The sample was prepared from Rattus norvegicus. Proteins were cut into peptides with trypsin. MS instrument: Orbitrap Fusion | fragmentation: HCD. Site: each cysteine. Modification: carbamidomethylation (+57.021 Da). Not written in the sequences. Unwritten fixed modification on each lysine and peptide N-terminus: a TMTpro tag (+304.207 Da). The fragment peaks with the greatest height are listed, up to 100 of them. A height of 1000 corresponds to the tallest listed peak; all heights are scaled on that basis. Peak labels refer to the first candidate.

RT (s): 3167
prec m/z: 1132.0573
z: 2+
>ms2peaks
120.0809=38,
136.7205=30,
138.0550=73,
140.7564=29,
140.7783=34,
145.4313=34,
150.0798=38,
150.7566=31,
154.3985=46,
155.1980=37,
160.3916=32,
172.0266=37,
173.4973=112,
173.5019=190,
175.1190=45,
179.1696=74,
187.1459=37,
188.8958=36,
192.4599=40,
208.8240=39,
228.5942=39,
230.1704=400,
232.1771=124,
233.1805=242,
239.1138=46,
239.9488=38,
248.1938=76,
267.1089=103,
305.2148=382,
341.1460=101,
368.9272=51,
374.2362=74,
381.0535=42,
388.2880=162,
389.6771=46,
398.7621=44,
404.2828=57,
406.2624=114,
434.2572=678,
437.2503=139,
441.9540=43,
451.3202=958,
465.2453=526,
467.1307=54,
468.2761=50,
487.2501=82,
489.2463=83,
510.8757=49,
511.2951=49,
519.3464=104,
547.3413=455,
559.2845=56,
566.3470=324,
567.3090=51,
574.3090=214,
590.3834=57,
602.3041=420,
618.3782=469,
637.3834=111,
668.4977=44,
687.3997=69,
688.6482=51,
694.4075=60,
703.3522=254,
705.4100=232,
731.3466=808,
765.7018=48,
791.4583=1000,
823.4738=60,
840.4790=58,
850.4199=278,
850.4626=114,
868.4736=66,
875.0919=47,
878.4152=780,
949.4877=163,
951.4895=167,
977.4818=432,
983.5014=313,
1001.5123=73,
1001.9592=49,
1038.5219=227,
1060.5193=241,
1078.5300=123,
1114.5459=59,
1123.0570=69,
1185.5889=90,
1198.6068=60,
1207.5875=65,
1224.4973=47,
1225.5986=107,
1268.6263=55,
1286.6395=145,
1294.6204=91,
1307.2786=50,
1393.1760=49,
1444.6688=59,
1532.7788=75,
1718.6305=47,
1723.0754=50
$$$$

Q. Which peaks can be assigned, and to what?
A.
451.3202  y1 +K
566.3470  y2 +D
637.3834  y3 +A
694.4075  y4 +G
791.4583  y5 +P
951.4895  y6 +C
1038.5219  y7 +S
1185.5889  y8 +F
1286.6395  y9 +T
1532.7788  y11 +FV
465.2453  b1 +C
602.3041  b2 +H
731.3466  b3 +E
878.4152  b4 +F
977.4818  b5 +V
1078.5300  b6 +T
1225.5986  b7 +F
1268.6263  y9-H2O
1060.5193  b6-H2O
1207.5875  b7-H2O
1294.6204  b8-H2O
437.2503  a1
574.3090  a2
703.3522  a3
850.4199  a4
949.4877  a5
1123.0570  prec-H2O^2
239.1138  int. HE-CO
267.1089  int. HE
341.1460  int. PGAD
120.0809  F immonium
305.2148  intact tag

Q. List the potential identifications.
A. CHEFVTFSCPGADK, probability 0.99

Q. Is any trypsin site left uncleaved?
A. Missed cleavages: none.